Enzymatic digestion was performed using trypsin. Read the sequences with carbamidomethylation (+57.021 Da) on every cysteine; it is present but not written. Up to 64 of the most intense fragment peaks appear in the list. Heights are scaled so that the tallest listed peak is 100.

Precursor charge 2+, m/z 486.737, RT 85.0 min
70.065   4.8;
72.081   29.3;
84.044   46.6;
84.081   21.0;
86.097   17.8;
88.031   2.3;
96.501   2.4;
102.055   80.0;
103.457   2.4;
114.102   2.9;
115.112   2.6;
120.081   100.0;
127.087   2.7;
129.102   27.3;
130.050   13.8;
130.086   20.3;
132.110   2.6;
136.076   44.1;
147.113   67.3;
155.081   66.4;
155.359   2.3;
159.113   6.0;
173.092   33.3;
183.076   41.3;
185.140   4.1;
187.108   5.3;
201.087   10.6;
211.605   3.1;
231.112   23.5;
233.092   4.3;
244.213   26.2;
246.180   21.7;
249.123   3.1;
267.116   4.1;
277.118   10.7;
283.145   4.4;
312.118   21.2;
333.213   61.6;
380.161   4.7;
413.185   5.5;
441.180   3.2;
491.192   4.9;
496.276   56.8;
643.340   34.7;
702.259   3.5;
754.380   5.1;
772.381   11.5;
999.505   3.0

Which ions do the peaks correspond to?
{"120.081": "imm(F)", "102.055": "a1", "147.113": "y1", "333.213": "y3", "496.276": "y4", "84.044": "imm(E-H2O)", "136.076": "imm(Y)", "183.076": "b2-H2O", "643.340": "y5", "173.092": "a2", "72.081": "imm(V)", "129.102": "y1-H2O", "246.180": "y2", "312.118": "b3-H2O", "84.081": "imm(K-NH3)", "130.086": "y1-NH3", "772.381": "y6", "277.118": "internal-EF", "201.087": "b2", "159.113": "internal-SV-CO", "187.108": "internal-SV", "754.380": "y6-H2O", "249.123": "internal-EF-CO"}

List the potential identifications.
EAEFYSVK
Probability: 99%

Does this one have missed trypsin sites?
No, none.

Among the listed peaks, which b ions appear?
b2.

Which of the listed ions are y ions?
y1, y2, y3, y4, y5 and y6.